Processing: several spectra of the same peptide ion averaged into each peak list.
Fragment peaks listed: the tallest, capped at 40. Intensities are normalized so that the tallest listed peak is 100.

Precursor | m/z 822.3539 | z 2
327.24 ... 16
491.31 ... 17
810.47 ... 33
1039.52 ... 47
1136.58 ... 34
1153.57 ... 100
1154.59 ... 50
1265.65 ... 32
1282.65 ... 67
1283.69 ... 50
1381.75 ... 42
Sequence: DM[Oxidation]VENTEIGDWYR
Chance of being right: 90%
Other contenders: none
Mods: oxidation on M2
Bond coverage: 4 of 12
Peak annotations: 491.31 b4+ | 1039.52 y8+ | 1136.58 y9-NH3+ | 1153.57 y9+ | 1154.59 y9+ isotope | 1265.65 y10-NH3+ | 1282.65 y10+ | 1283.69 y10+ isotope | 1381.75 y11+

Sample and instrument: This sample is of Zea mays origin. Peptides were fragmented with HCD. Expect fragment mass errors of up to 0.5 m/z.